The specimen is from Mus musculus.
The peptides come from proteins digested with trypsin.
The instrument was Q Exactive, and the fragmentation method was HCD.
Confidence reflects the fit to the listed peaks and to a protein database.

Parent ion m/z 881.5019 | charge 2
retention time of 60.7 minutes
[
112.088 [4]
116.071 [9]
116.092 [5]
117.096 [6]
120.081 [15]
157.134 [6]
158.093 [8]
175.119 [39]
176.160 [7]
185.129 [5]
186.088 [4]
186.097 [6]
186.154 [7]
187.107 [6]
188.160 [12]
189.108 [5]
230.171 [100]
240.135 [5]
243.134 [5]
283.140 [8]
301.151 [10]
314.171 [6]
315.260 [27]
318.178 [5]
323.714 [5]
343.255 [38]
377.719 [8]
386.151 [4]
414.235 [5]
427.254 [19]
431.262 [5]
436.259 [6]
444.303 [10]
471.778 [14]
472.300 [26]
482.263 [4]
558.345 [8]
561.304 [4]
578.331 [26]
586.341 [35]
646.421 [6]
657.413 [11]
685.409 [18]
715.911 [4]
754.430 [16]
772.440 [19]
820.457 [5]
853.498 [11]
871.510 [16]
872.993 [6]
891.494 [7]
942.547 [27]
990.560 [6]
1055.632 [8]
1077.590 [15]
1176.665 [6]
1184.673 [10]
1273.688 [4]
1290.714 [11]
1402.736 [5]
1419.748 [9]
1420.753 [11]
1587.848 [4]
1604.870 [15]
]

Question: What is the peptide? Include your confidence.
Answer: {"(tmt)-LENVSVALEFLE(me)R": "90%"}

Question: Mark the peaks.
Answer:
imm(R-NH3): 112.088
imm(F): 120.081
internal AL-CO: 157.134
y1-NH3: 158.093
y1: 175.119
internal AL: 185.129
internal VS: 187.107
whole tag: 230.171
internal LE: 243.134
y2-NH3: 301.151
internal ALE: 314.171
a1: 315.260
y2: 318.178
b1: 343.255
y3-NH3: 414.235
y3: 431.262
a2: 444.303
b2: 472.300
a3: 558.345
y4-NH3: 561.304
y4: 578.331
b3: 586.341
a4: 657.413
b4: 685.409
b5-H2O: 754.430
b5: 772.440
y6: 820.457
b6-H2O: 853.498
b6: 871.510
p-NH3++: 872.993
y7: 891.494
b7: 942.547
y8: 990.560
b8: 1055.632
y9: 1077.590
y10: 1176.665
b9: 1184.673
y11-NH3: 1273.688
y11: 1290.714
y12: 1419.748
y12 iso1: 1420.753

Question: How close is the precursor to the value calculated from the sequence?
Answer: The calculated value is m/z 881.5010, and the resulting error is +1.0 ppm.